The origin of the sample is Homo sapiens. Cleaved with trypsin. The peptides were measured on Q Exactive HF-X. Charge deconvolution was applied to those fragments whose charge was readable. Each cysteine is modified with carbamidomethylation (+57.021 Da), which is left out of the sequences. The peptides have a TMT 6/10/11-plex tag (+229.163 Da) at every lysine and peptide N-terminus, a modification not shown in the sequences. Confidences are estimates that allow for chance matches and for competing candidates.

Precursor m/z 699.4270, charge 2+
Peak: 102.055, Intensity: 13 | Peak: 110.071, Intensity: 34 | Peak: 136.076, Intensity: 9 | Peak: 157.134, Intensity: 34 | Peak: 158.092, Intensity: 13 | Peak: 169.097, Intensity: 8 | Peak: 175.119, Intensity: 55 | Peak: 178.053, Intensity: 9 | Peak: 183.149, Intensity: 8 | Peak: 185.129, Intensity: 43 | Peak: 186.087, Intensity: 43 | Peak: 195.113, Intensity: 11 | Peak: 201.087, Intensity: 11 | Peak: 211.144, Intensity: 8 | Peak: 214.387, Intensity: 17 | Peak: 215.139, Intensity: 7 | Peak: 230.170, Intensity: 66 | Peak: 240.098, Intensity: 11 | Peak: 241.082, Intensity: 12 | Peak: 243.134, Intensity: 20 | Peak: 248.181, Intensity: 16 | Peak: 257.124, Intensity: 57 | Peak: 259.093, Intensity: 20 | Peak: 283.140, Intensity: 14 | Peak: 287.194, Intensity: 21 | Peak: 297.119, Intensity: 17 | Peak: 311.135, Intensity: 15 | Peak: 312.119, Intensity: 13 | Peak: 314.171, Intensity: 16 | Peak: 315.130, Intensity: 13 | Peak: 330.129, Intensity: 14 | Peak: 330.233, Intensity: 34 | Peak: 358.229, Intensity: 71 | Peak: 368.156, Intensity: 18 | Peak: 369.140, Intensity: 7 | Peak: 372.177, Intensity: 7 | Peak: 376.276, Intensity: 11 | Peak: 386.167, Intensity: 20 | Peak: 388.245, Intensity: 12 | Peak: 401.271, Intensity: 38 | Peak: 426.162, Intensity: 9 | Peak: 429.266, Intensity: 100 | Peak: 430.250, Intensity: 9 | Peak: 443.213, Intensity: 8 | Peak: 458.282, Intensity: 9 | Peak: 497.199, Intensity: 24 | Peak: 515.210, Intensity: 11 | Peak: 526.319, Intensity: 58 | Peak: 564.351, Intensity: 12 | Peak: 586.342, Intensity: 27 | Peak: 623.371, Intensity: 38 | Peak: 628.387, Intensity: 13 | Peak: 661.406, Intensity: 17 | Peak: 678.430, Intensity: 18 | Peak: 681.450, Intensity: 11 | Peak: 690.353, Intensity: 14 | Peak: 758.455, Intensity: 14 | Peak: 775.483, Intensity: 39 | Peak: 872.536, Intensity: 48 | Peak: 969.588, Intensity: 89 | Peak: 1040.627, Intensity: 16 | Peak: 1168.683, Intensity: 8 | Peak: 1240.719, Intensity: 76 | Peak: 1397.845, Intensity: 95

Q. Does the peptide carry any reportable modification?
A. No, nothing to report.

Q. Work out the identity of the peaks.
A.
158.092	y1-17
169.097	AP internal
175.119	y1
195.113	PP internal
230.170	intact tag
287.194	b1
330.233	a2
358.229	b2
388.245	y7(2+)
401.271	a3
429.266	b3
526.319	b4
564.351	y5-17
623.371	b5
661.406	y6-17
678.430	y6
758.455	y7-17
775.483	y7
872.536	y8
969.588	y9
1040.627	y10
1397.845	precursor

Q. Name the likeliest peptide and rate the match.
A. GAAPPPPPPVIR
Confidence: 99%

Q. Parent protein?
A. WAS/WASL-interacting protein family member 2 (WIPF2, Q8TF74), residues 322 to 333.

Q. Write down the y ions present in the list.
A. y1, y6, y7, y8, y9 and y10.

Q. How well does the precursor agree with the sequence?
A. The calculated m/z comes out at 699.4270, for an error of +0.1 ppm.